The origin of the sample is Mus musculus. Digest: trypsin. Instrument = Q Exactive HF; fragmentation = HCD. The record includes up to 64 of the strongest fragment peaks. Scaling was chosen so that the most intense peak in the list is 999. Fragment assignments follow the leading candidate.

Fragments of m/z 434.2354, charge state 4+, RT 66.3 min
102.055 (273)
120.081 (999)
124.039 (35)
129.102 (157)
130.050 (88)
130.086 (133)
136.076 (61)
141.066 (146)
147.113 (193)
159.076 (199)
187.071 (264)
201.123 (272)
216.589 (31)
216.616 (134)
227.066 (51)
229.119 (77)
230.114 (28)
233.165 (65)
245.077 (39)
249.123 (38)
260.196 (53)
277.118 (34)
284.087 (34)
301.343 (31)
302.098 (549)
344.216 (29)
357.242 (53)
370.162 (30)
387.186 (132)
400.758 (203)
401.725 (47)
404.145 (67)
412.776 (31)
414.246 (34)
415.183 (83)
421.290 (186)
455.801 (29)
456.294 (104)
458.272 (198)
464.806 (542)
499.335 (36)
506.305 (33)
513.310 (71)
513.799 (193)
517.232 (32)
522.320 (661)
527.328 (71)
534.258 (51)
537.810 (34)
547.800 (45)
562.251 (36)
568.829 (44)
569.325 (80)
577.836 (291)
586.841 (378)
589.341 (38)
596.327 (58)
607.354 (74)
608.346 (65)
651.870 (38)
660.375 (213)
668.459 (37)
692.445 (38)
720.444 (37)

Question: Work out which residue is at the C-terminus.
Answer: Lysine (K).

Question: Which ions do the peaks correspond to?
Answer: 147.113 [y1], 260.196 [y2], 421.290 [y7^2], 464.806 [y8^2], 522.320 [y9^2], 586.841 [y10^2], 660.375 [y11^2], 187.071 [b2], 302.098 [b3], 415.183 [b4], 562.251 [b5], 129.102 [y1-H2O], 130.086 [y1-NH3], 668.459 [y5-NH3], 412.776 [y7-NH3^2], 455.801 [y8-H2O^2], 456.294 [y8-NH3^2], 513.310 [y9-H2O^2], 577.836 [y10-H2O^2], 284.087 [b3-H2O], 159.076 [a2], 387.186 [a4], 534.258 [a5], 201.123 [internal DL-CO], 227.066 [internal ED-H2O], 229.119 [internal DL], 245.077 [internal ED], 249.123 [internal FE-CO], 277.118 [internal FE], 102.055 [immonium E], 120.081 [immonium F]

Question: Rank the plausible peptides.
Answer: GEDLFEDSGVIRRIK
Conf.: 0.99
Also possible: none

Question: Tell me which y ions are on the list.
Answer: y1, y2, y7, y8, y9, y10 and y11.

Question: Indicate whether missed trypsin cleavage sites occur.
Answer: Count: 2. Location: after R12 and R13.

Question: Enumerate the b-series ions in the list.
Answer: b2, b3, b4 and b5.